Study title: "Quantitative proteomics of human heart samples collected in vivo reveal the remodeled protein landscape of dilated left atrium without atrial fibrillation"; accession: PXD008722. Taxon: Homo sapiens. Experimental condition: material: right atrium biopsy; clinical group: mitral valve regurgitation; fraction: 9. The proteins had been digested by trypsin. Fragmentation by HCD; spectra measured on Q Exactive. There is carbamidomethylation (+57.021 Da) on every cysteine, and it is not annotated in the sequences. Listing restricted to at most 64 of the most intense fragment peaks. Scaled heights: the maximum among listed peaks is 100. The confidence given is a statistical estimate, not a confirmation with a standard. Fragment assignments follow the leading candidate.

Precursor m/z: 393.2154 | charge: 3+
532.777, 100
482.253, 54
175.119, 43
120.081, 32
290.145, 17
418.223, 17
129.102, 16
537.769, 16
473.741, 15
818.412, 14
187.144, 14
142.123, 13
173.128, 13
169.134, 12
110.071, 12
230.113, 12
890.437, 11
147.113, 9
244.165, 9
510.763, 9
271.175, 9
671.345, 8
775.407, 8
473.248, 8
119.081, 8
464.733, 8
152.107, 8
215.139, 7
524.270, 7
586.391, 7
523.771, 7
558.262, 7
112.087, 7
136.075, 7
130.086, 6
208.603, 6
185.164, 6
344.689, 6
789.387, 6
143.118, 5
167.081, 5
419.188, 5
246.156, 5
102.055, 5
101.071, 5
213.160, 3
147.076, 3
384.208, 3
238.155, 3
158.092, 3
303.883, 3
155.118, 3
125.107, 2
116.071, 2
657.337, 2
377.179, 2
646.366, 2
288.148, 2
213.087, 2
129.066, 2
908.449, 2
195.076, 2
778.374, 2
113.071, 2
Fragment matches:
  175.12 y1
  290.15 y2
  419.19 y3
  288.15 y4^2
  344.69 y5^2
  418.22 y6^2
  482.25 y7^2
  532.78 y8^2
  215.14 b2
  158.09 y1-NH3
  558.26 y4-NH3
  671.35 y5-NH3
  818.41 y6-NH3
  473.74 y7-NH3^2
  523.77 y8-H2O^2
  187.14 a2
  230.11 int. TQ
  377.18 int. TQF
  101.07 Imm-Q
  102.06 Imm-E
  112.09 Imm-R-NH3
  120.08 Imm-F
  524.27 y8-H2O^2 13C
First choice: LTQFLREDR
Confidence: very high
Lower-ranked matches: none in contention
Monoisotopic mass: 1176.6251 Da | Precursor error: -0.6 ppm | Matched intensity: 60% | Bond coverage: 8 of 8 | Protein: NEDD8 ultimate buster 1 (NUB1, Q9Y5A7) | Neutral mass: 1176.624 Da